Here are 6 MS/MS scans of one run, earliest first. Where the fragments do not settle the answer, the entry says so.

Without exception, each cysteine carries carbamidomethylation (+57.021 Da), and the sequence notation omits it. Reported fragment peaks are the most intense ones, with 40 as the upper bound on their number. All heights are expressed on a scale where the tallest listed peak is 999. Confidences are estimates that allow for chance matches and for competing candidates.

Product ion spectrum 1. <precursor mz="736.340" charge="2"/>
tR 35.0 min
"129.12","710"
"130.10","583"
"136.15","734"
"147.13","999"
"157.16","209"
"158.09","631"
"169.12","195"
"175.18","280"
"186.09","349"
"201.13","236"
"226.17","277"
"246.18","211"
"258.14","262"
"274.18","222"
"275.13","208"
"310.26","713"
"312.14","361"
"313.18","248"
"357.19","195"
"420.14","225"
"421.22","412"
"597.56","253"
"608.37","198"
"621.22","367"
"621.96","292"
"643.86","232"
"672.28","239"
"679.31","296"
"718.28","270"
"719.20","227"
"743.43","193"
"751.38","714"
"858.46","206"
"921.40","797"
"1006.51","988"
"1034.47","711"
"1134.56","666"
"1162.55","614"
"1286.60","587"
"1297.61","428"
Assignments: 129.12: y(1)-18, 136.15: Imm-Y, 147.13: y(1), 158.09: a(2), 169.12: b(2)-17, 186.09: b(2), 226.17: b(3)-17, 310.26: y(2), 357.19: b(4), 608.37: y(5), 643.86: y(11)^2, 679.31: y(12)^2, 751.38: b(7), 858.46: y(7), 921.40: b(9), 1034.47: b(10), 1162.55: b(11), 1286.60: y(11)
Candidates:
1) NAGNEQDLGIQYK with a sodium ion in place of a proton (+21.982 Da) (unlocalised)	90%
Protein: Catenin alpha-1 (CTNNA1, P35221)
Taxon: Homo sapiens

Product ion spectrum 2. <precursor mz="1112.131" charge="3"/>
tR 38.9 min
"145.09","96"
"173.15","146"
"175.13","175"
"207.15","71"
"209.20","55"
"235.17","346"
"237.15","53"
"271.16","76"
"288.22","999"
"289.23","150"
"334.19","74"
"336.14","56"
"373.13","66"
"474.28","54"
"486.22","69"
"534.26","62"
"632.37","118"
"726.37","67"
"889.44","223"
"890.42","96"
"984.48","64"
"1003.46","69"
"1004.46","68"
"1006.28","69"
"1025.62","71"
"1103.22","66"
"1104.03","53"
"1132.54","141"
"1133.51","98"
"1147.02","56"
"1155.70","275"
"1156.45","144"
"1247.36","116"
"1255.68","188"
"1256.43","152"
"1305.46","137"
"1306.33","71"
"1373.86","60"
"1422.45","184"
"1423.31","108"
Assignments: 145.09: a(2), 173.15: b(2), 175.13: y(1), 271.16: y(2)-17, 288.22: y(2), 373.13: b(4)-18, 474.28: y(4), 632.37: y(6), 726.37: b(7), 889.44: y(9), 890.42: y(9) isotope, 1003.46: y(10), 1025.62: b(10), 1132.54: y(11), 1133.51: y(11) isotope, 1155.70: y(21)^2, 1255.68: y(23)^2, 1305.46: y(24)^2, 1373.86: y(25)^2, 1422.45: y(26)^2 or b(27)-18^2
Candidates:
1) TAMSTPHVAEPAENEQDEQDENGAEASADLR plus a sodium ion in place of a proton (+21.982 Da), site not determined	40%
2) anything else	60%

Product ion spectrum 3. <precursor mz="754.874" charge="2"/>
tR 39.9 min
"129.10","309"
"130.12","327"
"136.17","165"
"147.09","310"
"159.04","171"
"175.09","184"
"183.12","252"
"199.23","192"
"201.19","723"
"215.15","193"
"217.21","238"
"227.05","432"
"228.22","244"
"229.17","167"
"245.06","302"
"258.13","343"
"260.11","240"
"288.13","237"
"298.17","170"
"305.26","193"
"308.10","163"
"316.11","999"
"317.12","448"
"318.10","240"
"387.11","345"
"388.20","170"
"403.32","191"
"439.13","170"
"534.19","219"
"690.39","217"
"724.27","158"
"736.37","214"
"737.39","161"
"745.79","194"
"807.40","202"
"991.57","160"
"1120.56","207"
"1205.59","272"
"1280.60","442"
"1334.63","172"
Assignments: 129.10: y(1)-18, 147.09: y(1), 201.19: a(2), 258.13: y(2)-18, 288.13: a(3), 298.17: b(3)-18, 316.11: b(3), 690.39: y(12)^2, 724.27: b(6), 745.79: p-18^2, 1120.56: b(10), 1205.59: a(11), 1280.60: y(11), 1334.63: a(12)
Candidates:
1) EVSEEQPVVTLEK with a sodium ion in place of a proton (+21.982 Da); the site is not settled	90%
Protein: Nuclear autoantigenic sperm protein (NASP, P49321)
Taxon: Homo sapiens

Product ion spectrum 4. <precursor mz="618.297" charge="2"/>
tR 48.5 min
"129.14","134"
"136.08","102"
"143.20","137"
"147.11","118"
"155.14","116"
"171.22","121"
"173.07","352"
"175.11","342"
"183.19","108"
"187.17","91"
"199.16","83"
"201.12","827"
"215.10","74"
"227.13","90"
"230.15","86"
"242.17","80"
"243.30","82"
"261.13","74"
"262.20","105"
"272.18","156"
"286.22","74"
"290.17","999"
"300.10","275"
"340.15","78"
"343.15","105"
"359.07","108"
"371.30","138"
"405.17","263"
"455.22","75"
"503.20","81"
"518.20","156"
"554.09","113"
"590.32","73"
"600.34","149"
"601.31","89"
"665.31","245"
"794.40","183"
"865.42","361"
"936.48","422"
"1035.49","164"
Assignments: 173.07: a(2), 175.11: y(1), 183.19: b(2)-18, 201.12: b(2), 272.18: a(3) or y(2)-18, 290.17: y(2), 300.10: b(3), 343.15: a(4), 371.30: b(4), 405.17: y(3), 518.20: y(4), 665.31: y(5), 794.40: y(6), 865.42: y(7), 936.48: y(8), 1035.49: y(9)
Candidates:
1) AEVAAEFLN[Deamidated]DR	99%
Formula: C53H82N14O20
Matched intensity: 69%
Protein: NEDD8-activating enzyme E1 catalytic subunit (UBA3, Q8TBC4)
Taxon: Homo sapiens
Order taken from the database: A1-E2

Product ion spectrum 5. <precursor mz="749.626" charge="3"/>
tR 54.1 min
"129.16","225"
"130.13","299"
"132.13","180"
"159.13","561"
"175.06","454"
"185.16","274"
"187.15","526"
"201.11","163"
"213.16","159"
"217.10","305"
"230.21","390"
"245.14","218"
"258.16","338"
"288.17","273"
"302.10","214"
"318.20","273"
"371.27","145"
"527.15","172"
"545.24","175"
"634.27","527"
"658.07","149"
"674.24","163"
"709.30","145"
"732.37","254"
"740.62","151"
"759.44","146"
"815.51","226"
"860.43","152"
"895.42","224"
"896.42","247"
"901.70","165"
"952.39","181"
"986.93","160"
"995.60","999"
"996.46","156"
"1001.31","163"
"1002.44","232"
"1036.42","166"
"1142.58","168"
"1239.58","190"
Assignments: 159.13: Imm-W, 175.06: y(1), 230.21: a(2), 258.16: b(2), 288.17: y(2), 545.24: y(4), 674.24: y(5), 815.51: y(13)^2, 860.43: y(6), 901.70: y(15)^2, 995.60: y(17)^2
Candidates:
1) AWSTGDCDNGGDEWEQEIR + a sodium ion in place of a proton (+21.982 Da) (site open)	40%
2) anything else	60%

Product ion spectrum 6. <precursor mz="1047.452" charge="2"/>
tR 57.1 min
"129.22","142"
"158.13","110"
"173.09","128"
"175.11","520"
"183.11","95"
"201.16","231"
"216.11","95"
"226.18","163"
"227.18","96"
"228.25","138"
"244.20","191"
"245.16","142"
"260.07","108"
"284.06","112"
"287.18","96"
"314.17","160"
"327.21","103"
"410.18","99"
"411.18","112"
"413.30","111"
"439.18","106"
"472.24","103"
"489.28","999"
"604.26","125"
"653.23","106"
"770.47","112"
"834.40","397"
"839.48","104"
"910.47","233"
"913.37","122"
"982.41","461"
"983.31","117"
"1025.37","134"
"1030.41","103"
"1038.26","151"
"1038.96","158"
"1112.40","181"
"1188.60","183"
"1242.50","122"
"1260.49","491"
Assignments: 158.13: y(1)-17, 173.09: a(2), 175.11: y(1), 183.11: b(2)-18, 201.16: b(2), 314.17: b(3), 410.18: b(4)-18, 411.18: b(4)-17, 472.24: y(5)-17, 489.28: y(5), 604.26: y(6), 834.40: y(8), 982.41: b(9), 983.31: b(9) isotope, 1038.26: p-18^2, 1112.40: y(10), 1242.50: b(11)-18, 1260.49: b(11)
Candidates:
1) EALNVFGNDYDTEDGTGVR with a sodium ion in place of a proton (+21.982 Da); the site is not settled	40%
2) anything else	60%

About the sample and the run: The sample was taken from Homo sapiens. Recorded for this sample: run type: fraction series; strain: HCCLM3; material: cultured cells; health: hepatocellular carcinoma; medium: DMEM with 10% fetal bovine serum; extract: whole-cell lysate tryptic peptides, high-pH reversed-phase fractionated; fraction: 1. Digested with trypsin. Spectra were recorded on Q Exactive HF using HCD fragmentation. Fragment tolerance: 0.5 m/z.